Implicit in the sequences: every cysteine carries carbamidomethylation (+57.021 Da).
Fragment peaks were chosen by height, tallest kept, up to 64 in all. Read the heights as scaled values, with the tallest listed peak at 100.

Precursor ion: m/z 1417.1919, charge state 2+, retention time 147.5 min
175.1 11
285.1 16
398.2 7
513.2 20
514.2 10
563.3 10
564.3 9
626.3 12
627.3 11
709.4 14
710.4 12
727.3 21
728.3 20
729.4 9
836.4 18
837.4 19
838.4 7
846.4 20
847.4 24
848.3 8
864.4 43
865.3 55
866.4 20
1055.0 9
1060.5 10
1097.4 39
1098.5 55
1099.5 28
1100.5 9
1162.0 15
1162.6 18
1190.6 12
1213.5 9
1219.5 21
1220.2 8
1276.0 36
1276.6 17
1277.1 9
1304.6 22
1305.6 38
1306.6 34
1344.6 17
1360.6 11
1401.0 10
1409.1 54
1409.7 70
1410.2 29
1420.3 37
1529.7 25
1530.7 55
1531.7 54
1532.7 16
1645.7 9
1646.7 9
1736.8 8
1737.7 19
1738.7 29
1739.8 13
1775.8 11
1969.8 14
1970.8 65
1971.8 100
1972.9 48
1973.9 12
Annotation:
175.1  y1
563.3  y4
1097.4  y9
1529.7  y13
1969.8  y17
285.1  b2
398.2  b3
513.2  b4
626.3  b5
727.3  b6
864.4  b7
1060.5  b9
1304.6  b11
1736.8  b15
709.4  b6-H2O
846.4  b7-H2O
847.4  b7-NH3
836.4  a7
1276.6  a11
1409.1  p-NH3++
848.3  b7-NH3 isotope
Top hit: FHLDLTHPVEDGIFDSGNFEQFLR
Confidence in the match: 0.90
Could also be: none close
Modifications: none
Molecular formula: C130H185N33O39
Monoisotopic mass: 2832.3507 Da
Precursor mass error: +6.5 ppm
Share of listed intensity explained: 28%
Bonds covered: 11 of 23
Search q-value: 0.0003
Protein match: Ribosomal protein eL22-like 1 (Rpl22l1, Q9D7S7)
Taxon: Mus musculus
Observed mass: 2832.369 Da
Order not fixed by the main ion series: F1-H2, P8-V9, E10-D11, G12-D15, S16-E20, Q21-L23

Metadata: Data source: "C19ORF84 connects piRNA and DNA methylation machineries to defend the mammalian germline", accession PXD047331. Sample species: Mus musculus. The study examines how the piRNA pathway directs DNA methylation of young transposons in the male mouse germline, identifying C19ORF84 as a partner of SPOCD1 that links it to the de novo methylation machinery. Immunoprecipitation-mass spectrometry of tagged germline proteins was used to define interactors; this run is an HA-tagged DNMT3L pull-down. Digestion enzyme: trypsin. Data were collected with HCD fragmentation on Orbitrap Fusion Lumos. The fragment scans are low resolution (about ±0.5 m/z).